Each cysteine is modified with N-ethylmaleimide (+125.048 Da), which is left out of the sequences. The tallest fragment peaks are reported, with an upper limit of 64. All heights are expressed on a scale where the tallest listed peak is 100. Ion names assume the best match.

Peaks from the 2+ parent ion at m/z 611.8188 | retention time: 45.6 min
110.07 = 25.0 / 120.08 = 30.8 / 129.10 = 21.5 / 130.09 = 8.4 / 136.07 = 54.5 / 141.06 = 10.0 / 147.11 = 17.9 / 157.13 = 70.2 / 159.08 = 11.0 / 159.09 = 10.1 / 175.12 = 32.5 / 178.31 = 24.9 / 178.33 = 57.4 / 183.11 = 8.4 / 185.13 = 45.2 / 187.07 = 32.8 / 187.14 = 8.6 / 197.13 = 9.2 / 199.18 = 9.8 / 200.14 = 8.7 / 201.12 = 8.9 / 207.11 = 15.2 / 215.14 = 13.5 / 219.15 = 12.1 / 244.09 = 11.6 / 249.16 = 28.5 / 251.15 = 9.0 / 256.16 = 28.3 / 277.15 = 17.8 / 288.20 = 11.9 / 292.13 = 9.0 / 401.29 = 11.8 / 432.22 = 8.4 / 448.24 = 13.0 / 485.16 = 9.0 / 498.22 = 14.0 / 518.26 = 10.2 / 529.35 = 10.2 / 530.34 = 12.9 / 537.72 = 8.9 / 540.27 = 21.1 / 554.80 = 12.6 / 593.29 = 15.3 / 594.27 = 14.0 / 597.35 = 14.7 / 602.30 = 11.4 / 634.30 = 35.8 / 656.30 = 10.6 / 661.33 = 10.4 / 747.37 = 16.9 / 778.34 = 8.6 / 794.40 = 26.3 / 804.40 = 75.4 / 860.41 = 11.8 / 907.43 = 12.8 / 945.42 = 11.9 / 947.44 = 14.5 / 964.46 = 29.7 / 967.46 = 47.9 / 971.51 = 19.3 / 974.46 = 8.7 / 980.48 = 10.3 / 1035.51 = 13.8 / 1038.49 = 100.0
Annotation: y1 +K = 147.11, y4 +ATE = 448.24, y6 +GE = 634.30, y7 +L = 747.37, y8 +G = 804.40, y9 +Y = 967.46, y10 +A = 1038.49, b2 +AI = 185.13, b3 +A = 256.16, y1-H2O = 129.10, y1-NH3 = 130.09, a2 = 157.13, int AYG = 292.13, imm. Y = 136.07
Peptide call: AIAYGLGEATEK
P(correct): 99%
Modifications: none; Formula: C54H87N13O19; Calculated mass: 1221.6241 Da; Precursor mass error: -0.9 ppm; Share of listed intensity explained: 41%; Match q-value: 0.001; Precursor neutral mass: 1221.623 Da; Cleavage: one end was not made by the enzyme; Order not shown by the fragments: A1-I2, G7-E8, A9-E11

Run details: The study covers Yarrowia lipolytica and Rhodotorula toruloides. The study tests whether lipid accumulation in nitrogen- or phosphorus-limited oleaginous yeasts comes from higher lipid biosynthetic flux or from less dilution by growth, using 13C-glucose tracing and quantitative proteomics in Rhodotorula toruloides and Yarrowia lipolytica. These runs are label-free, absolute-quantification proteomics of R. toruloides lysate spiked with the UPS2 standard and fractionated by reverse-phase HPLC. Recorded for this sample: strain: IFO0880; material: cells; method: label-free data-dependent acquisition, Orbitrap Fusion Lumos. Proteolysis: trypsin. Fragmentation was carried out by HCD.